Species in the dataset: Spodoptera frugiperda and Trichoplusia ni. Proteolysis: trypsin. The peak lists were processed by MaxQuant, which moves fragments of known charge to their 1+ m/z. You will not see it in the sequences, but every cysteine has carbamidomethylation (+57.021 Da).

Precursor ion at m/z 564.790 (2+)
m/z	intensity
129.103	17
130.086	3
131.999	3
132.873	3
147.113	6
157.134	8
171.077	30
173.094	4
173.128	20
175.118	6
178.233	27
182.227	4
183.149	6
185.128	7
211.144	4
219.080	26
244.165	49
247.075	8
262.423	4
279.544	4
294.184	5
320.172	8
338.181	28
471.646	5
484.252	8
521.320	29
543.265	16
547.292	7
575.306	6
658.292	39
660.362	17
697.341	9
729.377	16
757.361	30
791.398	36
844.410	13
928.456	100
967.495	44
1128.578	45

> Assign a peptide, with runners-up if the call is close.
SIHMLDSTPK, 0.99

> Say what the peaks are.
147.113 [y1]; 244.165 [y2]; 660.362 [y6]; 791.398 [y7]; 928.456 [y8]; 338.181 [b3]; 697.341 [b6]; 129.103 [y1-H2O]; 130.086 [y1-NH3]; 320.172 [b3-H2O]; 173.128 [a2]; 1128.578 [precursor]

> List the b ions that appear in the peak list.
b3 and b6.

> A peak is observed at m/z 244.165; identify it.
mz=244.165; ion=y2; description=the last 2 residues (PK), charge 1+

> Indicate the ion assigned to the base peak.
At m/z 928.456 the ion is y8, which denotes the last 8 residues (HMLDSTPK), charge 1+.